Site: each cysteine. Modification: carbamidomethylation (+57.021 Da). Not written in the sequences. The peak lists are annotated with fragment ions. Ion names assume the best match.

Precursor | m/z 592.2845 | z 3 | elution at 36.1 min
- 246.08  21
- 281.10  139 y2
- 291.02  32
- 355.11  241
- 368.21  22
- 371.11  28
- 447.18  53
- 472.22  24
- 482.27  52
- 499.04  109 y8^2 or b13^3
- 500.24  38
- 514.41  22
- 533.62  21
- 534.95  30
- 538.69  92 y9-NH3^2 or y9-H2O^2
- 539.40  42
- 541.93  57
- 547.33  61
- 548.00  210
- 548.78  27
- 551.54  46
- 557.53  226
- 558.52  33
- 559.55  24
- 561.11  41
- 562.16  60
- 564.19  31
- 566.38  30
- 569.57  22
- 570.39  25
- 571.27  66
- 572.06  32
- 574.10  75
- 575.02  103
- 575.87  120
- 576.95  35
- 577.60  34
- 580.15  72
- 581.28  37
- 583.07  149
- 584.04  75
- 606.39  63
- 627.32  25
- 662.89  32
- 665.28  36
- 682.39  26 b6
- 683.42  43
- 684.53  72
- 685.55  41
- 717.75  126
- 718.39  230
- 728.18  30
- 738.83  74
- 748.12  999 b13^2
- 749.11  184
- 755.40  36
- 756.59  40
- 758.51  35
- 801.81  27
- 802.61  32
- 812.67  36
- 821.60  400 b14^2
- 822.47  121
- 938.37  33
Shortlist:
#1 ATHRDTPFREPGEFD [near certain, 99%]
Elemental formula: C77H111N23O26; Error: +13.9 ppm; Share of listed intensity explained: 33%; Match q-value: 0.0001

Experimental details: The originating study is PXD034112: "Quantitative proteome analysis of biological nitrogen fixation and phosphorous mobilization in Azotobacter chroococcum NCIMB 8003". enzyme=trypsin. Spectra from Orbitrap Fusion, fragmentation method CID. The fragment scans are low resolution (about ±0.5 m/z).